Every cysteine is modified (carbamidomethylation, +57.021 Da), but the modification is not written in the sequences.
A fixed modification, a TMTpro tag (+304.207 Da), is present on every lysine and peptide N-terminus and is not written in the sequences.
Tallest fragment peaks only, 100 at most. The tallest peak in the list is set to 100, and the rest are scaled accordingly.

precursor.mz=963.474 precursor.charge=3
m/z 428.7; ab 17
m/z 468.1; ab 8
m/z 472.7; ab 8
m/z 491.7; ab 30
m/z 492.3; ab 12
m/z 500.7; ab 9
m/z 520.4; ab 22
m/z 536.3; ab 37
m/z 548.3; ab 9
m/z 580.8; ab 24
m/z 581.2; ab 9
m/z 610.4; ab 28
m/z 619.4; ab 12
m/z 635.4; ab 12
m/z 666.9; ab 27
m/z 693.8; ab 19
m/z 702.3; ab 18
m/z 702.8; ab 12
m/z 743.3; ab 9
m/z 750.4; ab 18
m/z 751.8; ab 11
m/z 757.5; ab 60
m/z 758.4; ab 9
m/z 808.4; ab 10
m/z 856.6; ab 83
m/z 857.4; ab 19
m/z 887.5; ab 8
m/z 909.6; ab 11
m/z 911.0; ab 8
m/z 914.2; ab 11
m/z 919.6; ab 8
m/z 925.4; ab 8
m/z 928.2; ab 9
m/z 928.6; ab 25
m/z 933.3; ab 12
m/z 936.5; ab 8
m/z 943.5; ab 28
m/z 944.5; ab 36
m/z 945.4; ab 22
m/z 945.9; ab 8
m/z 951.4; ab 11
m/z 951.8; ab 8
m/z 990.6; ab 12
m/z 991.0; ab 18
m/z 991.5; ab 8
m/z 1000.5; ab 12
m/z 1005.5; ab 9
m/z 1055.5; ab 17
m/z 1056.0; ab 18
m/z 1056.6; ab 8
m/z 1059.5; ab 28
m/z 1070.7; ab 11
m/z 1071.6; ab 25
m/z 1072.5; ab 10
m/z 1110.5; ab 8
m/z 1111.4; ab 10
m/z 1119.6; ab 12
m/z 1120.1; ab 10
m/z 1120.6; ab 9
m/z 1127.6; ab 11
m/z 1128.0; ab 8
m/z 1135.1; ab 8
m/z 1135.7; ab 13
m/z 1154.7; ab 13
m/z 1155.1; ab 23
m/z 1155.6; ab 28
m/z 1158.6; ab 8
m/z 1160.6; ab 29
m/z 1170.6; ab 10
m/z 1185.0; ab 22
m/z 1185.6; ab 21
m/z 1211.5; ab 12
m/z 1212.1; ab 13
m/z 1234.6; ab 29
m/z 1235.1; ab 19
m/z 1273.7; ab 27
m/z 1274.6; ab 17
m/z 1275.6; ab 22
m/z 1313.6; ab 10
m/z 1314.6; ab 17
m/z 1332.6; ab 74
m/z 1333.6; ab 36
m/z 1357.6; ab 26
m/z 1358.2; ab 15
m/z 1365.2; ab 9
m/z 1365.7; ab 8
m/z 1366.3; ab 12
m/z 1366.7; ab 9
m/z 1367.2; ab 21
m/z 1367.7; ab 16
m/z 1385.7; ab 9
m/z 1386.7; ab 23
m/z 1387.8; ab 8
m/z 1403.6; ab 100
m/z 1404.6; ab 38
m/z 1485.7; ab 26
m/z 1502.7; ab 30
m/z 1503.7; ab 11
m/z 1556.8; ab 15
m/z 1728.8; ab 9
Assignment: YAAFVSGASDLVAGDTN(+0.98)GHDDVFVR
Estimated confidence: fairly confident, 95%
Elemental formula: C121[13C]7H191N31[15N]2O43
Calculated mass: 2887.3949 Da
Explained intensity: 62%
Backbone bonds with an ion: 22 of 24
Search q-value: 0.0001
Source protein: WD40 domain protein beta Propeller (KY5_5701, A0A291QG87)
Location: 67-91
Organism: Streptomyces formicae
Observed mass: 2887.400 Da
Residues whose order the peaks leave open: F23-V24
Peak assignments: b1 468.1; y8^2 472.7; y4 520.4; b8^2 536.3; y10^2 580.8; b3 610.4; y5 635.4; y12^2 666.9; y13^2 702.3; y6 750.4; y14^2 751.8; b4 757.5; b4 iso1 758.4; y15^2 808.4; b5 856.6; b5 iso1 857.4; y7 887.5; y17^2 909.6; b6 943.5; y8 944.5; y8 iso1 945.4; b7 1000.5; y9 1059.5; b8 1071.6; b8 iso1 1072.5; b20^2 1127.6; b9 1158.6; y10 1160.6; b21^2 1185.0; b22^2 1234.6; b10 1273.7; b10 iso1 1274.6; y11 1275.6; y12 1332.6; y12 iso1 1333.6; b24^2 1357.6; b11 1386.7; b11 iso1 1387.8; y13 1403.6; y13 iso1 1404.6; b12 1485.7; y14 1502.7; y14 iso1 1503.7; b13 1556.8

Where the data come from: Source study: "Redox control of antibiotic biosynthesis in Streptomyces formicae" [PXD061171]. The biological source of the sample is Streptomyces formicae. Recorded for this sample: material: whole-cell biomass; medium: SFM agar; time: 5 days growth. Digestion: trypsin. Fragmentation by CID; spectra measured on Orbitrap Eclipse. Fragment masses are of low resolution, good to about 0.5 m/z.